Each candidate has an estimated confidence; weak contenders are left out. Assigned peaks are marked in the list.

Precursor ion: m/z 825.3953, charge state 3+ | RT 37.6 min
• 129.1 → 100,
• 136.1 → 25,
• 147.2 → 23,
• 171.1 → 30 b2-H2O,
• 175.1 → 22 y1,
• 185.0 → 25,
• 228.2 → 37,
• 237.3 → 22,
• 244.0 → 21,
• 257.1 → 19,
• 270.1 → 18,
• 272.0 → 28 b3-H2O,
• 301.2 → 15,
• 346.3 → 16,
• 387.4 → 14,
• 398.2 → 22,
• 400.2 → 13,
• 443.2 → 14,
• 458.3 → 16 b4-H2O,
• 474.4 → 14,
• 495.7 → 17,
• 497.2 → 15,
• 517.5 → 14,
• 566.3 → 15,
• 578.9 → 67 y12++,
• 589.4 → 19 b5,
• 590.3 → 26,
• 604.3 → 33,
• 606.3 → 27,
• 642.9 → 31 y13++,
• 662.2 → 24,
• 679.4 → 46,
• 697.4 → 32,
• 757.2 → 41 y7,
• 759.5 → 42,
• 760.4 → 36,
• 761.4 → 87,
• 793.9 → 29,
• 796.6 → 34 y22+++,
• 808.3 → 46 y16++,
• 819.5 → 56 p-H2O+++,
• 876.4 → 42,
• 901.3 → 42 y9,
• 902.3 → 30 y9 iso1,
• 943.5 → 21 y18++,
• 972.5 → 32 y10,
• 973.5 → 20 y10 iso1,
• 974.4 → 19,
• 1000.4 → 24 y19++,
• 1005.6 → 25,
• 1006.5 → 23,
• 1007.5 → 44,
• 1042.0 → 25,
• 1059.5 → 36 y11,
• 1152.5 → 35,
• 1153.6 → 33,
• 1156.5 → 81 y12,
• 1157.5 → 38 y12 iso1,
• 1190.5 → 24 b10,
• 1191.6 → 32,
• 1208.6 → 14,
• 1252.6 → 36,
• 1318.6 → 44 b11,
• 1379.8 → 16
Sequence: STTWINRDSEKPSAGSFSGFGSR
Estimated probability: 99%
Modifications: none; Theoretical neutral mass: 2473.1622 Da; Mass error: +0.7 ppm; Explained intensity: 40%; Bonds covered: 11 of 22; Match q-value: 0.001; Order taken from the database: T2-W4, N6-R7, D8-E10, G15-S16, F17-S22

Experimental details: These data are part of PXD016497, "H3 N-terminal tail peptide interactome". Organism: Xenopus laevis. Recorded for this sample: material: egg extract; extract: biotinylated H3.3 N-terminal tail peptide pull-down, streptavidin beads. Protease used: trypsin. Mass spectrometer Orbitrap Fusion, fragmentation HCD. Fragment m/z values are accurate only to about 0.5.